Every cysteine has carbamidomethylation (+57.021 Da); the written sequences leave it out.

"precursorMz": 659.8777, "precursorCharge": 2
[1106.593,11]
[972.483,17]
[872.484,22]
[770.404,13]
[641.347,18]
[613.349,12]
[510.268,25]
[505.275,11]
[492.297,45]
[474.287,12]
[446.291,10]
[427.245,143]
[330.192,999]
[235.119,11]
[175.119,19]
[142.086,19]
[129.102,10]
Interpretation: VIPHGLIAEVDR, probability 0.90
Formula: C59H99N17O17
Theoretical neutral mass: 1317.7405 Da
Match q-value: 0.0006
Protein: Phosphoribosylformylglycinamidine cyclo-ligase (purM, I6Y4V6)
Neutral mass: 1317.741 Da
Order not shown by the fragments: V1-I2, G5-D11
Fragment annotation: y1 +R 175.119, y8 872.484, y9^2 +H 505.275, y10 +P 1106.593

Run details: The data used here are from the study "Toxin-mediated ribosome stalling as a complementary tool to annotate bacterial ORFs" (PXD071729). The sample is from Mycobacterium tuberculosis H37Rv. Enzymatic digestion was performed using trypsin. The spectra were recorded on Orbitrap Eclipse.